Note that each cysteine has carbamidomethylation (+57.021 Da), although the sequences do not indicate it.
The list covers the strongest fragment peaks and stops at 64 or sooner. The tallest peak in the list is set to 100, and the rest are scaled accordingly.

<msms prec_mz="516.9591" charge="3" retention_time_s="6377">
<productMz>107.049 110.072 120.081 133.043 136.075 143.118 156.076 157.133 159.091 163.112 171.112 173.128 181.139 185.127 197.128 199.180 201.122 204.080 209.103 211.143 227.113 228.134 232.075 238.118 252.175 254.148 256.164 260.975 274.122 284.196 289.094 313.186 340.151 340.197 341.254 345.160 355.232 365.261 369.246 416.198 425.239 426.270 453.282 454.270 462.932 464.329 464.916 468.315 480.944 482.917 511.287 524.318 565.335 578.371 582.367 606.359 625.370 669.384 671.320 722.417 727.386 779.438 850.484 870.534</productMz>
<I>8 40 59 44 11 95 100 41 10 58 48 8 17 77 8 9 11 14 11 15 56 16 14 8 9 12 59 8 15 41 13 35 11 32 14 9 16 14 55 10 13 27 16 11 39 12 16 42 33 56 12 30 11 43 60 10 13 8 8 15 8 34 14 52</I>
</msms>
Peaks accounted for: y1 at 156.08, y2 at 227.11, y3 at 340.20, y4 at 453.28, y5 at 524.32, y6 at 625.37, y6²⁺ at 313.19, y7 at 722.42, y8 at 779.44, b2 at 171.11, b3 at 284.20, b4 at 355.23, b5 at 426.27, y2-H2O at 209.10, a2 at 143.12, IAA internal at 256.16, CAG internal at 289.09, AIC internal at 345.16, LIAA internal at 369.25, AAIC internal at 416.20, immonium H at 110.07, immonium C(cam) at 133.04
Candidate peptides:
1) GLIAAICAGPTALLAH (very strong)
Chemical formula: C69H117N19O19S
Theoretical neutral mass: 1547.8494 Da
Precursor error: +3.9 ppm
Backbone bonds with an ion: 12 of 15

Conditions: The sample was taken from Homo sapiens. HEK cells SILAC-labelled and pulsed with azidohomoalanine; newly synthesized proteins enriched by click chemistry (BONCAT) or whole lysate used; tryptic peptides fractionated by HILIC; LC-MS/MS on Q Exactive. Sample details: material: cultured cells; fraction: HILIC fraction 6. Fragment ions were generated by HCD.